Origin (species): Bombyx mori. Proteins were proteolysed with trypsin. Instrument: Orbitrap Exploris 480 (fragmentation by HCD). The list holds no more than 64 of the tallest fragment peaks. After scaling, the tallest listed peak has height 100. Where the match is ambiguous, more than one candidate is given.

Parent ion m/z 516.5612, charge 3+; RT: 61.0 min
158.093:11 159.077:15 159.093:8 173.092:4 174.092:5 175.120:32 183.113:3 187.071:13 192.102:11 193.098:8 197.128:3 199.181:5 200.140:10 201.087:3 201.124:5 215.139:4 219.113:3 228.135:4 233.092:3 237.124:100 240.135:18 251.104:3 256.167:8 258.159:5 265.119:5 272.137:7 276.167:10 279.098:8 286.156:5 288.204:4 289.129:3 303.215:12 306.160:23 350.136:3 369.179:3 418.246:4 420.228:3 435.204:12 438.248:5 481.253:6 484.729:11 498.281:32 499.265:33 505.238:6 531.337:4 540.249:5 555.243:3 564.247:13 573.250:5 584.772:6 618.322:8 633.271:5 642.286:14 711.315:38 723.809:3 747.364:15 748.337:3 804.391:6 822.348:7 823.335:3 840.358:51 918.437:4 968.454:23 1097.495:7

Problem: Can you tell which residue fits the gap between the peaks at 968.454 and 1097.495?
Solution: That is a gap of 129.041, so it matches glutamate (E) (residue mass 129.043).

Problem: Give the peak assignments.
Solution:
y1-NH3: 158.093
int(DA-CO): 159.077
int(AE-CO): 173.092
y1: 175.120
int(DA): 187.071
int(AE): 201.087
a2: 237.124
int(YD-CO): 251.104
b2: 265.119
int(YD): 279.098
y2: 306.160
int(YDA): 350.136
y3: 435.204
y7++: 484.729
y8-H2O++: 540.249
y4: 564.247
y9++: 584.772
y10++: 642.286
y5: 711.315
y11++: 723.809
y6-H2O: 822.348
y6-NH3: 823.335
y6: 840.358
y7: 968.454
y8: 1097.495

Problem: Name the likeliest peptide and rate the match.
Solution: {"TYDAEKEFEEMR": "99%"}

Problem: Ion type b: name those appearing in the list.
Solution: b2.